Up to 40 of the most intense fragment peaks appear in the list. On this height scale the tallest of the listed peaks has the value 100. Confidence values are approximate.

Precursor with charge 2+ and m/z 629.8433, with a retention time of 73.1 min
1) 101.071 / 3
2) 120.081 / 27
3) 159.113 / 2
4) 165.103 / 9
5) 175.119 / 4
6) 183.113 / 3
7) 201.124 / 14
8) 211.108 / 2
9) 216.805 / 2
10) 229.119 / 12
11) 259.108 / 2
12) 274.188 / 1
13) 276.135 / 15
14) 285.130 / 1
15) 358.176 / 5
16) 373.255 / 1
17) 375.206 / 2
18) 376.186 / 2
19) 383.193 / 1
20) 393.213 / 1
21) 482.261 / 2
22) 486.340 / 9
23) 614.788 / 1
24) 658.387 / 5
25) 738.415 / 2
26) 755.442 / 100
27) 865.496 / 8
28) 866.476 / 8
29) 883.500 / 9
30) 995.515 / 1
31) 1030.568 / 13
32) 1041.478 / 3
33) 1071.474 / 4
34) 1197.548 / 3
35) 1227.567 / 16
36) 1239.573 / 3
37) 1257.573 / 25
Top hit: EVFQPGDLVVR - 99%
PTMs: none; Elemental formula: C57H91N15O17; Mass error: +0.2 ppm; Explained intensity: 76%; Bonds covered: 8 of 10; Measured neutral mass: 1257.672 Da; Order not shown by the fragments: E1-V2, G6-D7
Identified fragments: immonium Q 101.071, immonium F 120.081, y1 175.119, a2 201.124, b2-H2O 211.108, b2 229.119, y2 274.188, int FQ 276.135, b3-H2O 358.176, y3 373.255, int VFQ 375.206, b3 376.186, int PGDL 383.193, int PGDLV 482.261, y4 486.340, y6 658.387, y7-NH3 738.415, y7 755.442, y8-H2O 865.496, y8-NH3 866.476, y8 883.500, y9 1030.568

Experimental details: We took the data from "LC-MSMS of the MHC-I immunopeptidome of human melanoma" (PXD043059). The sample under study is from Homo sapiens. Sample details: extract: MHC class I immunoprecipitated peptides. There was no protease digestion in this experiment. Instrument used: orbitrap.